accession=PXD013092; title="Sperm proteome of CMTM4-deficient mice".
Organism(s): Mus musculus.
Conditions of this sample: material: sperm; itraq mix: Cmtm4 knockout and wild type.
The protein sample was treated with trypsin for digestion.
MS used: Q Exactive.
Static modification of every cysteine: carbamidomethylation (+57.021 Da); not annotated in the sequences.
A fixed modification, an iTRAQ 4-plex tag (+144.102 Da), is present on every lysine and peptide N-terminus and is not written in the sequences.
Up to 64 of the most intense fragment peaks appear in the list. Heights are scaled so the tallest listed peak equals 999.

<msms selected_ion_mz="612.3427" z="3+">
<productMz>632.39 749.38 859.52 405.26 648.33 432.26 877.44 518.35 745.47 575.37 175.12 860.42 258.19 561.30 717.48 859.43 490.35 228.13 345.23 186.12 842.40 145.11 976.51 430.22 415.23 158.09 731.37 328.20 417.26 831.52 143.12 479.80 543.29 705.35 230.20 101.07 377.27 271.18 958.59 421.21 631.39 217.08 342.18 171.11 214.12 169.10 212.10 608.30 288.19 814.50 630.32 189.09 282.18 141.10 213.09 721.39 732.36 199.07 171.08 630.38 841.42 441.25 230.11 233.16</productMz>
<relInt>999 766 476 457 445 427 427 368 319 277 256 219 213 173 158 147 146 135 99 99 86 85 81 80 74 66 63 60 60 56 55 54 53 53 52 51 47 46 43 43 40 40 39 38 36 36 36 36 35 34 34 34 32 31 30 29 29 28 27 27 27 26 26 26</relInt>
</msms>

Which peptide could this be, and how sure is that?
LFIGGLNVQTSESGLR (almost certain)

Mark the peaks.
175.12 = y1 +R; 345.23 = y3 +GL; 432.26 = y4 +S; 561.30 = y5 +E; 648.33 = y6 +S; 749.38 = y7 +T; 877.44 = y8 +Q; 976.51 = y9 +V; 258.19 = b1 +L; 405.26 = b2 +F; 518.35 = b3 +I; 575.37 = b4 +G; 632.39 = b5 +G; 745.47 = b6 +L; 859.52 = b7 +N; 958.59 = b8 +V; 158.09 = y1-17; 271.18 = y2-17; 328.20 = y3-17; 415.23 = y4-17; 543.29 = y5-18; 630.32 = y6-18; 731.37 = y7-18; 859.43 = y8-18; 860.42 = y8-17; 430.22 = y8-18^2+; 230.20 = a1; 377.27 = a2; 490.35 = a3; 717.48 = a6; 831.52 = a7; 143.12 = IG-28 internal; 171.08 = TS-18 internal; 171.11 = IG internal; 186.12 = NV-28 internal; 189.09 = TS internal; 199.07 = SE-18 internal; 212.10 = QT-18 internal; 214.12 = NV internal; 217.08 = SE internal; 228.13 = LN internal; 230.11 = QT internal; 342.18 = NVQ internal; 101.07 = imm Q; 145.11 = intact tag

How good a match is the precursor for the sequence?
Compared with the calculated m/z (612.3430), the error amounts to -0.4 ppm.

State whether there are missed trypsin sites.
No missed sites.

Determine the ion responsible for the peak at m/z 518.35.
What appears at m/z 518.35 is b3, namely the first 3 residues (LFI), charge 1+.